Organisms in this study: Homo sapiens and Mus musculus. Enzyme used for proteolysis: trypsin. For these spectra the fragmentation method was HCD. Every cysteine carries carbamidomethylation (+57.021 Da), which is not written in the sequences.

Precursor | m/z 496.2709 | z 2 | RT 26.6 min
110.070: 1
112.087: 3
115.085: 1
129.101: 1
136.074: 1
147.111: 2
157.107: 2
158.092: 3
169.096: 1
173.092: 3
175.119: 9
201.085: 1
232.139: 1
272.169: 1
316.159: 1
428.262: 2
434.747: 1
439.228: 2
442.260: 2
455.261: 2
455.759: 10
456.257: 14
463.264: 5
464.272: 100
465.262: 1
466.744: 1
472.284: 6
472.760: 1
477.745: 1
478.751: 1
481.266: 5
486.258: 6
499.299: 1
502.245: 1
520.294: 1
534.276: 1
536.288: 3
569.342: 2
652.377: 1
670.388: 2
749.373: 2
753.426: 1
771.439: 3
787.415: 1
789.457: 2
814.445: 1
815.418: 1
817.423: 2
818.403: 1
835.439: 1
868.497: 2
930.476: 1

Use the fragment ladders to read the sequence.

Neutral precursor mass: 990.527 Da, from m/z 496.2709 at charge 2+.

The y ladder begins at 19.018 (water plus a proton) and is read from the C-terminus:
y1 175.119: +156.101 = R
y? 536.288: +361.169 = a gap that this step does not resolve
y? 835.439: +299.151 = possibly L/I + W (order not shown)
The whole peptide (MH+) lies 156.10 above the last y ion, matching R

b-ion ladder, read starting at the N-terminus, from a single proton (1.007):
b? 456.257: +455.250 = a gap that this step does not resolve
b? 569.342: +113.085 = L/I
b? 670.388: +101.046 = T
b? 817.423: +147.035 = M(+15.99)
Difference between MH+ less water and the last b ion: 156.10 = R

From these steps alone: R(299.151 Da)LTM(ox)R. Any L could be I.

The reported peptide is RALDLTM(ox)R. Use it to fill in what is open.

299.151: ALD, 299.148 by calculation
Whole peptide: calculated 990.528 Da, measured 990.527.

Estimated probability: 0.99
Fragment assignments: y1 = 175.119, y4 = 536.288, y7 = 835.439, b4 = 456.257, b5 = 569.342, b6 = 670.388, b7 = 817.423, y1-H2O = 157.107, y1-NH3 = 158.092, y7-CH4SO = 771.439, y7-NH3 = 818.403, b4-NH3 = 439.228, b6-H2O = 652.377, b7-CH4SO = 753.426, a4 = 428.262, prec-CH4SO 2+ = 464.272, imm. R-NH3 = 112.087